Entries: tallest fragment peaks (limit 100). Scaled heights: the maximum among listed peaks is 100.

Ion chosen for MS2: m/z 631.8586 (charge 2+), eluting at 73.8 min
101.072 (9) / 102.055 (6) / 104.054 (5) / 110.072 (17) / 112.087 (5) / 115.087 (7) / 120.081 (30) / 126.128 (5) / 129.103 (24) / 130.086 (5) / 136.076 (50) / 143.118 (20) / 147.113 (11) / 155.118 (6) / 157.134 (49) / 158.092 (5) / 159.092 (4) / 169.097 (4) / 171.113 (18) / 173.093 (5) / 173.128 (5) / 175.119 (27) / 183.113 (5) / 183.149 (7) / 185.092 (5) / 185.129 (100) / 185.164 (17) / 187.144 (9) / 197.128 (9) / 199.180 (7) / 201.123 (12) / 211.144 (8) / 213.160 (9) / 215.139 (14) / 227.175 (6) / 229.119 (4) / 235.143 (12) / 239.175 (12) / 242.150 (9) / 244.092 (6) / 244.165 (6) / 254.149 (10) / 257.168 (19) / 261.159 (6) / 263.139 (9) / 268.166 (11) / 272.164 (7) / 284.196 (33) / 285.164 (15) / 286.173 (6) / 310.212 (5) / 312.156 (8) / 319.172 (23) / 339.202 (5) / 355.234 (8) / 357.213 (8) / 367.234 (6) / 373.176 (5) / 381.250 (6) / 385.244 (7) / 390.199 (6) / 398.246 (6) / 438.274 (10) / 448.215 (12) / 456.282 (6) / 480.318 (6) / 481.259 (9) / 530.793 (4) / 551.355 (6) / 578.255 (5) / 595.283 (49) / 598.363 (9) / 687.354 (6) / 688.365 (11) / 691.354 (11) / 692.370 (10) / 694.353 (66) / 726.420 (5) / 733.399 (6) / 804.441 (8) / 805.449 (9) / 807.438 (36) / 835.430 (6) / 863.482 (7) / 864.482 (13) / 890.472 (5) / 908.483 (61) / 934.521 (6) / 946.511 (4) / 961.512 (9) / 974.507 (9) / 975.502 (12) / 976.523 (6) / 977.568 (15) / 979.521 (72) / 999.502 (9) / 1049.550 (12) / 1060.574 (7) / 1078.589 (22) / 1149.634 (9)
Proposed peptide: LAVATLVFEGSR
Match probability: 0.99
Other candidates: n/a
Share of listed intensity explained: 59%
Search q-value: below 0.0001
Source protein: Oxidase, FAD binding (MXAN_1676, Q1DBP5)
Precursor neutral mass: 1261.703 Da
Order not shown by the fragments: G10-S11
Peak identities: 102.06 -> immonium E | 112.09 -> immonium R-NH3 | 120.08 -> immonium F | 143.12 -> internal AV-CO | 157.13 -> a2 | 158.09 -> y1-NH3 | 171.11 -> internal AV | 173.09 -> internal AT | 175.12 -> y1 | 185.13 -> b2 | 185.16 -> internal LV-CO | 187.14 -> internal TL-CO | 197.13 -> internal TL-H2O | 213.16 -> internal LV | 215.14 -> internal TL | 242.15 -> internal AVA | 284.20 -> b3 | 319.17 -> y3 | 355.23 -> b4 | 385.24 -> internal VATL | 438.27 -> b5-H2O | 448.22 -> y4 | 456.28 -> b5 | 481.26 -> y9-H2O++ | 530.79 -> y10-H2O++ | 551.36 -> b6-H2O | 578.26 -> y5-NH3 | 595.28 -> y5 | 694.35 -> y6 | 807.44 -> y7 | 890.47 -> y8-H2O | 908.48 -> y8 | 961.51 -> y9-H2O | 979.52 -> y9 | 1060.57 -> y10-H2O | 1078.59 -> y10 | 1149.63 -> y11

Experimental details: Sampled organism(s): Myxococcus xanthus DK 1622. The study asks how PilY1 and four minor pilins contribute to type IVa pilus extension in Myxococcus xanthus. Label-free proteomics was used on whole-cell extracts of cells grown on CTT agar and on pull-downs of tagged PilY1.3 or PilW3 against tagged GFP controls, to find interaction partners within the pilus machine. Sample details: strain: DK1622 derivative. Protease for the digest: trypsin. The mass spectrometer was Q Exactive.